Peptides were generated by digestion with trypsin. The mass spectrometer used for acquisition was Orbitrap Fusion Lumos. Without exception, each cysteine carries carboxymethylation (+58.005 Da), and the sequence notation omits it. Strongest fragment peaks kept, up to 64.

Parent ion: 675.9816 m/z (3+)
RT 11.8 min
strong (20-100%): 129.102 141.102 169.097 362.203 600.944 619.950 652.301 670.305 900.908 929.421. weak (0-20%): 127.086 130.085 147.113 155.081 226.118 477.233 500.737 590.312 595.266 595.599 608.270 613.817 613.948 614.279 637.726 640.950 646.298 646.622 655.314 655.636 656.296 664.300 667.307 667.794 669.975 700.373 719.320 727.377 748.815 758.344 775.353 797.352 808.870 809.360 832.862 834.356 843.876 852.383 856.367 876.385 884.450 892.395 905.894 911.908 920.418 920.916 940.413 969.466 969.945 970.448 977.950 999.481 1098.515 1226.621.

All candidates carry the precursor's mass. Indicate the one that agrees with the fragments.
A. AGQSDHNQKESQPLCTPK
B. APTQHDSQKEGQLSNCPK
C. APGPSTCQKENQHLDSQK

It's C: APGPSTCQKENQHLDSQK. Match counts for b and y ions: 3 for A, 5 for B and 21 for C.

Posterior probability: 99%
Fragment annotation:
127.086 → internal PG-CO
129.102 → y1-H2O
130.085 → y1-NH3
141.102 → a2
147.113 → y1
155.081 → internal PG
169.097 → b2
226.118 → b3
362.203 → y3
477.233 → y4
590.312 → y5
600.944 → y15^3
613.817 → y10^2
619.950 → y16^3
652.301 → y17^3
669.975 → p-H2O^3
670.305 → p-NH3^3
727.377 → y6
758.344 → y12^2
775.353 → b14^2
808.870 → y13^2
832.862 → b15^2
843.876 → y14-NH3^2
852.383 → y14^2
876.385 → b16^2
892.395 → y15-NH3^2
900.908 → y15^2
920.418 → y16-H2O^2
920.916 → y16-NH3^2
929.421 → y16^2
940.413 → b17^2
969.466 → y8
977.950 → y17^2
1098.515 → y9
1226.621 → y10